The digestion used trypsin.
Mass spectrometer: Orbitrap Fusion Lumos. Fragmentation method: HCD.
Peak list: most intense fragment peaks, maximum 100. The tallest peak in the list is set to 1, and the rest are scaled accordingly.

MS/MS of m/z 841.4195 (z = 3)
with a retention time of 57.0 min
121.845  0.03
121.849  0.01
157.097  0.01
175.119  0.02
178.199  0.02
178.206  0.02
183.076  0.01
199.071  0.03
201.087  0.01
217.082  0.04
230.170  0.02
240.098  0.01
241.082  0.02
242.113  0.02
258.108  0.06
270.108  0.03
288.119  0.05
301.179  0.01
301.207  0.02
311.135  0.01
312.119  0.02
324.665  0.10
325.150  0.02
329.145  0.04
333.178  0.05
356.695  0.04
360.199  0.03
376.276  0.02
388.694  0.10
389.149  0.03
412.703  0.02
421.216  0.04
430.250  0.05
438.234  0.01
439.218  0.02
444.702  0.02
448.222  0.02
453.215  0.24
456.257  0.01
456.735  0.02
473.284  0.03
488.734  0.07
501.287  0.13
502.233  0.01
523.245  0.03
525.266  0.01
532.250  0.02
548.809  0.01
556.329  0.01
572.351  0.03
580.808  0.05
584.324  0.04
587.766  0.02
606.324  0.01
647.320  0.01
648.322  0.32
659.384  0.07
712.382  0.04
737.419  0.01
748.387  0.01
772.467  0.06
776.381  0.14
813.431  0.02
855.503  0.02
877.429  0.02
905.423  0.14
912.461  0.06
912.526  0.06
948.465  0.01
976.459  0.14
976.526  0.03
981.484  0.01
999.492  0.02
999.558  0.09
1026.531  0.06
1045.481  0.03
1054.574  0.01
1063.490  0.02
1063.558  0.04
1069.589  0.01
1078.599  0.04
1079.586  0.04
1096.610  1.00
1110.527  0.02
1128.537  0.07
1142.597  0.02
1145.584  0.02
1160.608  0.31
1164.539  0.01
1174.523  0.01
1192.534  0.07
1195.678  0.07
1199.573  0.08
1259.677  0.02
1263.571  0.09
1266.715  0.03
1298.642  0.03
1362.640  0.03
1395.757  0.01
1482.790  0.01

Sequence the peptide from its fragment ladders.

The neutral mass calculated from the precursor m/z 841.4195 and charge 3+ is 2521.237 Da.

y ladder as read from the C-terminus, with water plus a proton (19.018) as the base:
y1 175.119: +156.101 = R
y3 360.199: +185.080 = a gap, perhaps A + N, or G + Q
y4 473.284: +113.085 = L/I
y5 572.351: +99.067 = V
y6 659.384: +87.033 = S
y7 772.467: +113.083 = L/I
y9 976.526: +204.059 = a gap, perhaps G + M(+15.99)
y10 1063.558: +87.032 = S
y11 1160.608: +97.050 = P
y12 1259.677: +99.069 = V
From the final y ion to the full peptide (MH+): 1262.57 = an open gap

With a proton (1.007) as the starting point, the b ladder from the N-terminus reads:
b1 301.207: +300.200 = A with the terminal +229.16
b2 430.250: +129.043 = E
b3 501.287: +71.037 = A
b4 648.322: +147.035 = M(+15.99)
b5 776.381: +128.059 = Q
b6 905.423: +129.042 = E
b7 976.459: +71.036 = A
b8 1063.490: +87.031 = S
b9 1192.534: +129.044 = E
b10 1263.571: +71.037 = A
b11 1362.640: +99.069 = V

Sequence with mass gaps: [+229.1629]-AEAM[+15.9949]QEASEAVPS{204.059}LSVL{185.080}R. Leu and Ile weigh the same, so both are written L.

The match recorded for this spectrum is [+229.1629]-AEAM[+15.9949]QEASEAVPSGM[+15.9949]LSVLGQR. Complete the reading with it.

GM[+15.9949] weighs 204.057, for the gap of 204.059.
GQ weighs 185.080, for the gap of 185.080.
The peptide's calculated mass is 2521.236 Da.

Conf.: firm, 99%
Marked peaks:
- 175.119: y1
- 230.170: cleaved tag
- 242.113: internal PSG
- 270.108: internal EAS-H2O
- 288.119: internal EAS
- 301.207: b1
- 311.135: internal QEA-H2O
- 329.145: internal QEA
- 360.199: y3
- 389.149: internal PSGM[+15.9949]
- 430.250: b2
- 456.257: y4-NH3
- 473.284: y4
- 501.287: b3
- 502.233: internal PSGM[+15.9949]L
- 548.809: y11-CH4SO 2+
- 572.351: y5
- 580.808: y11 2+
- 584.324: b4-CH4SO
- 648.322: b4
- 659.384: y6
- 712.382: b5-CH4SO
- 748.387: a5
- 772.467: y7
- 776.381: b5
- 855.503: y8-CH4SO
- 877.429: a6
- 905.423: b6
- 912.461: b7-CH4SO
- 912.526: y9-CH4SO
- 948.465: a7
- 976.459: b7
- 976.526: y9
- 999.492: b8-CH4SO
- 999.558: y10-CH4SO
- 1045.481: b8-H2O
- 1063.490: b8
- 1063.558: y10
- 1096.610: y11-CH4SO
- 1128.537: b9-CH4SO
- 1142.597: y11-H2O
- 1160.608: y11
- 1164.539: a9
- 1174.523: b9-H2O
- 1192.534: b9
- 1195.678: y12-CH4SO
- 1199.573: b10-CH4SO
- 1259.677: y12
- 1263.571: b10
- 1266.715: y13-CH4SO
- 1298.642: b11-CH4SO
- 1362.640: b11
- 1395.757: y14-CH4SO
- 1482.790: y15-CH4SO